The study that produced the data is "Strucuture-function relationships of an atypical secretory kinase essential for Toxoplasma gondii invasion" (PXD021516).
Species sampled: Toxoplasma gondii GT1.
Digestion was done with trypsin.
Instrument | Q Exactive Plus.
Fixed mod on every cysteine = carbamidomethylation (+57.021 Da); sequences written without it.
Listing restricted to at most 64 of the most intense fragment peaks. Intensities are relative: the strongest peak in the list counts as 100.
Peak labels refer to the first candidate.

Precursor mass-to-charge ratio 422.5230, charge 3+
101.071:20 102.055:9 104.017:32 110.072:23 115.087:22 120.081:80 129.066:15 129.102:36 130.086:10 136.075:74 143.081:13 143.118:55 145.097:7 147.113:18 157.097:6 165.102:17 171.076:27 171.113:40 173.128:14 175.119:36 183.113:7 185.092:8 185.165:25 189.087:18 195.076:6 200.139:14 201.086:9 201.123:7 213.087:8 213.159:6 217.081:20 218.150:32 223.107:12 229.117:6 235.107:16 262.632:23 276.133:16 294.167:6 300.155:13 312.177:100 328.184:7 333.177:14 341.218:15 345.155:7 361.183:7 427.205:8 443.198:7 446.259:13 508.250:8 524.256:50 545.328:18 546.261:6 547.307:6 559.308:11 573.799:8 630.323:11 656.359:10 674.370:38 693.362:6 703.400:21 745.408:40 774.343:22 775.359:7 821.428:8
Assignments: imm. Q at 101.071; imm. H at 110.072; imm. F at 120.081; imm. Y at 136.075; y1+ at 175.119; a2+ at 189.087; b2+ at 217.081; y4++ at 262.632; y2-H2O+ at 294.167; y2+ at 312.177; y3+ at 427.205; y7-NH3++ at 443.198; y4+ at 524.256
Assignment: TDFQSYPDHR (0.99)
Modified residues: none
Chemical formula: C55H76N16O19
Share of listed intensity explained: 37%
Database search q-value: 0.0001
Protein match: Putative exportin 1 (TGGT1_249530, S7V0R9)
Taxon: Toxoplasma gondii
Measured neutral mass: 1264.547 Da